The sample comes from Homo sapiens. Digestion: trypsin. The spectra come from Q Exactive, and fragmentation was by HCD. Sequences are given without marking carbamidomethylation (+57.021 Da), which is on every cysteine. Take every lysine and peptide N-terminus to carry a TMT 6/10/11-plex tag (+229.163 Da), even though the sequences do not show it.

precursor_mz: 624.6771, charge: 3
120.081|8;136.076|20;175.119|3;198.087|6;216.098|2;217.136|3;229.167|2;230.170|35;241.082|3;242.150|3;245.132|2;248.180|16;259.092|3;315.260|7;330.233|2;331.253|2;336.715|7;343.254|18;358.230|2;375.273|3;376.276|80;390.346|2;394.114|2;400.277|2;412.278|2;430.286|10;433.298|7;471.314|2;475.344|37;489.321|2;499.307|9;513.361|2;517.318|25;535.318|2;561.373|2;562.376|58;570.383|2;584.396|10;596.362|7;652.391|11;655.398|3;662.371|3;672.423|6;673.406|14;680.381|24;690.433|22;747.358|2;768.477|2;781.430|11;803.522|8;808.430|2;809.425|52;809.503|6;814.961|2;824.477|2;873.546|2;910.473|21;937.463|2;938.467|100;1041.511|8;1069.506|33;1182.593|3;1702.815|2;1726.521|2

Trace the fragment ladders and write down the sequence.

The precursor ion (m/z 624.6771, charge 3+) has a neutral mass of 1871.009 Da.

y ladder as read from the C-terminus, with water plus a proton (19.018) as the base:
y1 376.276: +357.258 = K(+229.16)
y2 475.344: +99.068 = V
y3 562.376: +87.032 = S
y4 690.433: +128.057 = Q
y5 803.522: +113.089 = L/I
Delta mass, final y ion to intact peptide (MH+): 1068.49 = a gap (residues unknown)

We read the b series from the N-terminus, starting from a proton (1.007):
b1 343.254: +342.247 = L/I with the terminal +229.16
b2 430.286: +87.032 = S
b3 517.318: +87.032 = S
b4 680.381: +163.063 = Y
b5 809.425: +129.044 = E
b6 938.467: +129.042 = E
b7 1069.506: +131.039 = M
b8 1182.593: +113.087 = L/I

LSSYEEMLQSVK matches; calculated mass 1871.012 Da. The mass differences alone cannot distinguish L from I.

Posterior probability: 99%
Fragment matches:
y1	376.276
y2	475.344
y3	562.376
y4	690.433
y5	803.522
b1	343.254
b2	430.286
b3	517.318
b4	680.381
b5	809.425
b6	938.467
b7	1069.506
b8	1182.593
y4-18	672.423
y4-17	673.406
y4-18^2	336.715
b2-18	412.278
b3-18	499.307
b4-18	662.371
a1	315.260
a3	489.321
a4	652.391
a5	781.430
a6	910.473
a7	1041.511
internal QS-18	198.087
internal QS	216.098
internal ML-28	217.136
internal EE-18	241.082
internal LQ	242.150
internal ML	245.132
internal EE	259.092
immonium Y	136.076
tag ion	230.170
Likely also present: LGLAPQIQDLYGK [z=3] - b2 400.277, y2 433.298, b3 513.361, b4 584.396, y3 596.362, b6 809.503, y5 824.477